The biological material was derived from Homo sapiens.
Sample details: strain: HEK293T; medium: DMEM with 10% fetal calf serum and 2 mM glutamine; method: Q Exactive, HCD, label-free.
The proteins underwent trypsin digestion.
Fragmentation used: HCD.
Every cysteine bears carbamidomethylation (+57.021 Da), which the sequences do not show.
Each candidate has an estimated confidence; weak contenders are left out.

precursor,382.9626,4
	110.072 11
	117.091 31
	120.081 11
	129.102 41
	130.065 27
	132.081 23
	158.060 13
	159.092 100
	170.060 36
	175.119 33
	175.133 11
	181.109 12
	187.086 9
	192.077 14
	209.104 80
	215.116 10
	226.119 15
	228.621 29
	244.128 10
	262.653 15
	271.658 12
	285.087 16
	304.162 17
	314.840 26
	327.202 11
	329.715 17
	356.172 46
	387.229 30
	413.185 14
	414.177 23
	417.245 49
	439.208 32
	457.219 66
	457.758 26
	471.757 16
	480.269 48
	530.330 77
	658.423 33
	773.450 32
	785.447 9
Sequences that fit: {"AHFTIWDKLLER": "99%"}
Chemical formula: C72H109N19O18
Monoisotopic mass: 1527.8198 Da
Matched intensity: 64%
Protein: Large ribosomal subunit protein mL39 (MRPL39, Q9NYK5)
Location: 308-319
Taxon: Homo sapiens
Stretches of unproven order: A1-H2
Peak annotations:
175.119,y1 +R
304.162,y2 +E
417.245,y3 +L
530.330,y4 +L
658.423,y5 +K
329.715,y5++
773.450,y6 +D
387.229,y6++
480.269,y7++ +W
209.104,b2 +AH
356.172,b3 +F
457.219,b4 +T
471.757,y7-NH3++
439.208,b4-H2O
181.109,a2
244.128,int(DK)
110.072,imm(H)
120.081,imm(F)
159.092,imm(W)